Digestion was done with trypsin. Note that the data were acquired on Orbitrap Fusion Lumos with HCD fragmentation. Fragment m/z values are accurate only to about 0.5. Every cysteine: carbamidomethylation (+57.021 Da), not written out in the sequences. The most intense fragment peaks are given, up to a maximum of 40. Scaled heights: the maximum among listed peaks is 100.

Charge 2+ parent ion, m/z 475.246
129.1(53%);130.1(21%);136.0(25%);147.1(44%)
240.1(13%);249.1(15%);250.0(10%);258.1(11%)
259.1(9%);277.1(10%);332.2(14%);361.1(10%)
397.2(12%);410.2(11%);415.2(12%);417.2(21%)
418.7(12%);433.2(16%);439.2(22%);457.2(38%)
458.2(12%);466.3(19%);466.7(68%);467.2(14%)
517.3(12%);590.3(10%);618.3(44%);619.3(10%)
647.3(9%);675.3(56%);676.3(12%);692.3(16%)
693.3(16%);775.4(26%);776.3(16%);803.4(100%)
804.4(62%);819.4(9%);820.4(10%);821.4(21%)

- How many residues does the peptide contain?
  8 residues long.

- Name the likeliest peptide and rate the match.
  #1 [Acetyl]-AYRGQGQK (prob. 99%)

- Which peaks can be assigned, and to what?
  - 147.1: y1+
- 332.2: y3+
- 517.3: y5+
- 418.7: y7++
- 277.1: b2+
- 433.2: b3+
- 618.3: b5+
- 675.3: b6+
- 803.4: b7+
- 129.1: y1-H2O+
- 258.1: y2-NH3+
- 819.4: y7-NH3+
- 415.2: b3-H2O+
- 249.1: a2+
- 590.3: a5+
- 647.3: a6+
- 775.4: a7+
- 466.7: parent-H2O++
- 136.0: immonium Y
- 619.3: b5+ M+1
- 676.3: b6+ M+1
- 804.4: b7+ M+1

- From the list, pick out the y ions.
  y1, y3, y5 and y7.

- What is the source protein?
  Small nuclear ribonucleoprotein E (SNRPE, P62304), residues 2 to 9.